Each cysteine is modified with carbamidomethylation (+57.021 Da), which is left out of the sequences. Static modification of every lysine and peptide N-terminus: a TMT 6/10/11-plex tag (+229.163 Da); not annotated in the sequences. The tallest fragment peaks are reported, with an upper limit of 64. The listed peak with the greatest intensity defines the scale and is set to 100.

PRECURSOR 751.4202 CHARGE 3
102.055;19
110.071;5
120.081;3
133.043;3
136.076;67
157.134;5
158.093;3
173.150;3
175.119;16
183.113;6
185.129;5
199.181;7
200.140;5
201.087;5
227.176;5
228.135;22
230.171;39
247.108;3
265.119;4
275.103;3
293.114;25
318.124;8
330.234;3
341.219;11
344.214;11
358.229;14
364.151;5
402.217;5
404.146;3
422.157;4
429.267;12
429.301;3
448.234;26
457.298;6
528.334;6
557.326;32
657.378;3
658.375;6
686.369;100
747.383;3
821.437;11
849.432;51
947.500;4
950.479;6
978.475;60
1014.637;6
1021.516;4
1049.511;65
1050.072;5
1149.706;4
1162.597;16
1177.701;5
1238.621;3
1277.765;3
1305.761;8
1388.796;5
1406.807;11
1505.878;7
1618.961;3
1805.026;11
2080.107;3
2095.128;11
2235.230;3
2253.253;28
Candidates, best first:
  NLAEKYQTVIADICR (prob. 99%)
Modifications: only the fixed ones
Molecular formula: C93[13C]8H168N24[15N]2O29S
Share of listed intensity explained: 33%
Bond coverage: 12 of 14
Source protein: Squalene synthase (FDFT1, P37268)
Residues: 134-148
Taxon: Homo sapiens
Neutral mass: 2251.239 Da
Peak labels:
102.055;19 imm(E)
110.071;5 unassigned
120.081;3 unassigned
133.043;3 imm(C(cam))
136.076;67 imm(Y)
157.134;5 unassigned
158.093;3 y1-NH3
173.150;3 unassigned
175.119;16 y1
183.113;6 unassigned
185.129;5 unassigned
199.181;7 unassigned
200.140;5 unassigned
201.087;5 unassigned
227.176;5 unassigned
228.135;22 unassigned
230.171;39 whole tag
247.108;3 unassigned
265.119;4 unassigned
275.103;3 unassigned
293.114;25 unassigned
318.124;8 y2-NH3
330.234;3 unassigned
341.219;11 unassigned
344.214;11 b1
358.229;14 unassigned
364.151;5 unassigned
402.217;5 unassigned
404.146;3 unassigned
422.157;4 unassigned
429.267;12 unassigned
429.301;3 a2
448.234;26 y3
457.298;6 b2
528.334;6 b3
557.326;32 unassigned
657.378;3 b4
658.375;6 unassigned
686.369;100 unassigned
747.383;3 y6
821.437;11 unassigned
849.432;51 unassigned
947.500;4 y8
950.479;6 unassigned
978.475;60 unassigned
1014.637;6 b5
1021.516;4 unassigned
1049.511;65 unassigned
1050.072;5 unassigned
1149.706;4 a6
1162.597;16 unassigned
1177.701;5 b6
1238.621;3 y10
1277.765;3 a7
1305.761;8 b7
1388.796;5 b8-H2O
1406.807;11 b8
1505.878;7 b9
1618.961;3 b10
1805.026;11 b12
2080.107;3 unassigned
2095.128;11 unassigned
2235.230;3 unassigned
2253.253;28 unassigned

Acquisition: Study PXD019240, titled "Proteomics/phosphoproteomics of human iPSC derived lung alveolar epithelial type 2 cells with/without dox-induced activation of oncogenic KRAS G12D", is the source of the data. The sample was obtained from Homo sapiens. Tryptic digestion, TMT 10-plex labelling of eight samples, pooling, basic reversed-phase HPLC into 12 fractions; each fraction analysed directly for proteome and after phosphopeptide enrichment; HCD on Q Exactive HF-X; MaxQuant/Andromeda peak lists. The sample: strain: iPSC line with NKX2-1 GFP and SFTPC tdTomato reporters; material: iPSC-derived alveolar epithelial type 2 cells; genotype: doxycycline-inducible KRAS G12D in AAVS1; extract: whole proteome; tmt mix: doxycycline vs vehicle. The protein sample was treated with trypsin for digestion. Note that the instrument was Q Exactive HF-X. Multiply charged fragments may be listed at their singly charged m/z, since the data were charge-deconvoluted.